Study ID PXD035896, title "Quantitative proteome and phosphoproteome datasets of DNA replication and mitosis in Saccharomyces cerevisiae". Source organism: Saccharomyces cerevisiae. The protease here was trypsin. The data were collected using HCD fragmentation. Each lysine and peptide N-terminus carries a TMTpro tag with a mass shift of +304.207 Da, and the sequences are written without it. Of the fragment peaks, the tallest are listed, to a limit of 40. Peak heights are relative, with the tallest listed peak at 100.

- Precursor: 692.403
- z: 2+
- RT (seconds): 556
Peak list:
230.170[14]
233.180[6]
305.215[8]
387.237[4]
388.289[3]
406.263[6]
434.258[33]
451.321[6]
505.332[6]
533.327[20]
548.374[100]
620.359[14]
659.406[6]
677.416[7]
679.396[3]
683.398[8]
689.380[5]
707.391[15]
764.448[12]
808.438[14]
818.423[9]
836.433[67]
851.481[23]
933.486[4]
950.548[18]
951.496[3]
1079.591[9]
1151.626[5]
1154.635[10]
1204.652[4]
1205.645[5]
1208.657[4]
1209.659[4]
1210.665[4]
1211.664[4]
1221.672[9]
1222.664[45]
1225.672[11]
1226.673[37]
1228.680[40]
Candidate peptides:
- EVSSEPK (firm, 99%)
Molecular formula: C48[13C]14H104N10[15N]4O20
Monoisotopic mass: 1382.7902 Da
Explained intensity: 63%
Cleavages seen: 6 of 6
Source protein: Protein THO1 (THO1, P40040)
Residues: 76-82
Residues the ladder does not order: none
Peak labels: 548.374 is y2+ | 836.433 is b5+ | 434.258 is b1+ | 851.481 is y5+ | 533.327 is b2+ | 950.548 is y6+ | 707.391 is b4+ | 620.359 is b3+ | 808.438 is a5+ | 764.448 is y4+ | 818.423 is b5-H2O+ | 305.215 is tag ion | 683.398 is prec-H2O++ | 677.416 is y3+ | 451.321 is y1+ | 406.263 is a1+ | 659.406 is y3-H2O+ | 505.332 is a2+ | 689.380 is b4-H2O+ | 933.486 is b6+ | 679.396 is a4+